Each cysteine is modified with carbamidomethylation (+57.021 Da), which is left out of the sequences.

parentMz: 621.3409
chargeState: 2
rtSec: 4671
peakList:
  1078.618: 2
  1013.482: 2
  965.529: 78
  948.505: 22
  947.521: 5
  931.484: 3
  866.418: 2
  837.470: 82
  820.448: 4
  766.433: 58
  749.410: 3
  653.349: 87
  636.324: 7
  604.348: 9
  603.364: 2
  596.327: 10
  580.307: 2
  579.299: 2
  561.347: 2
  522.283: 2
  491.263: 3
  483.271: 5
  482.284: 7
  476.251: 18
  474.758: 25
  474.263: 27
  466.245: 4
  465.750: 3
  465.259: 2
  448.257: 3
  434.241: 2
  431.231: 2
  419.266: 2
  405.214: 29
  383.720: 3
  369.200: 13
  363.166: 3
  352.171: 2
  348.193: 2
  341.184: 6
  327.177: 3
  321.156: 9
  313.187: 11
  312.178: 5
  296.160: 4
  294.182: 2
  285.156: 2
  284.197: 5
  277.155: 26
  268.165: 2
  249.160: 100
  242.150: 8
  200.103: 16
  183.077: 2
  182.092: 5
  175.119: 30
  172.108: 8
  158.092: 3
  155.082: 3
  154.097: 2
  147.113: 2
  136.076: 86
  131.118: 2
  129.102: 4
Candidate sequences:
1) YIQAIGNLGHR, probability 99%
Modifications: none | Formula: C55H88N18O15 | Calculated monoisotopic mass: 1240.6677 Da | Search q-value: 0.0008 | Neutral mass: 1240.667 Da | Peptide ends: one end was not made by the enzyme
Fragment matches: y1 175.119 | y2 312.178 | y3 369.200 | y4 482.284 | y5 596.327 | y6 653.349 | y6^2 327.177 | y7 766.433 | y7^2 383.720 | y8 837.470 | y9 965.529 | y9^2 483.271 | y10 1078.618 | b2 277.155 | b3 405.214 | b4 476.251 | y1-NH3 158.092 | y3-NH3 352.171 | y4-NH3 465.259 | y5-NH3 579.299 | y6-NH3 636.324 | y7-NH3 749.410 | y8-NH3 820.448 | y9-NH3 948.505 | y9-NH3^2 474.758 | a2 249.160 | a4 448.257 | int(QA-CO) 172.108 | int(QA) 200.103 | int(IQ) 242.150 | int(IGN) 285.156 | int(IQA) 313.187 | imm Y 136.076

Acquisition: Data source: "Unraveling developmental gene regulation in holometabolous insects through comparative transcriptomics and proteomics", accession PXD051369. Organism(s): Bombyx mori. Conditions of this sample: material: whole animal; time: egg, freshly laid (white); stage: egg. Digested with trypsin. Run on Orbitrap Exploris 480, fragmented with HCD.